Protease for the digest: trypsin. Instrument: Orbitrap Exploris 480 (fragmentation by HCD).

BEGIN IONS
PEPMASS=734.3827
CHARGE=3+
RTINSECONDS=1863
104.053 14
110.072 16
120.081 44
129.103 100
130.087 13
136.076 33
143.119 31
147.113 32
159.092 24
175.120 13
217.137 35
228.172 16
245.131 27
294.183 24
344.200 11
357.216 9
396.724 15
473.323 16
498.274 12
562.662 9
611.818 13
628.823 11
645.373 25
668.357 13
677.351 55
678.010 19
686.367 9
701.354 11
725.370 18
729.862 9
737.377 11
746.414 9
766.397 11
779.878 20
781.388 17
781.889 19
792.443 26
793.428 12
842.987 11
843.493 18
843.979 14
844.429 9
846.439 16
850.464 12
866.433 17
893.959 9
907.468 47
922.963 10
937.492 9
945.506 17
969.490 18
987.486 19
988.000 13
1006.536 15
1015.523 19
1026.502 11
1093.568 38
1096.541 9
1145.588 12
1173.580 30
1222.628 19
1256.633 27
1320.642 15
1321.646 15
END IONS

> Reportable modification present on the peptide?
No reportable modification.

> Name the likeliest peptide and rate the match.
1) VKEIFDNVYSVDFGDGLKR (99%)

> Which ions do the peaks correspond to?
- 120.081: F immonium
- 136.076: Y immonium
- 175.120: y1
- 228.172: b2
- 357.216: b3
- 396.724: y7++
- 473.323: y4
- 628.823: y11++
- 645.373: y6
- 792.443: y7
- 846.439: b7
- 866.433: y15++
- 907.468: y8
- 922.963: y16++
- 945.506: b8
- 987.486: y17++
- 1006.536: y9
- 1093.568: y10
- 1256.633: y11
Further peaks fit a co-eluting peptide: MLGIDRGPEGFFK, 2+, precursor 733.88. Ions: y1 147.113, b2 245.131, y2 294.183, y4 498.274, b6 686.367, y7 781.388, y8 937.492, b9 969.490, b11 1173.580, y11 1222.628, b12 1320.642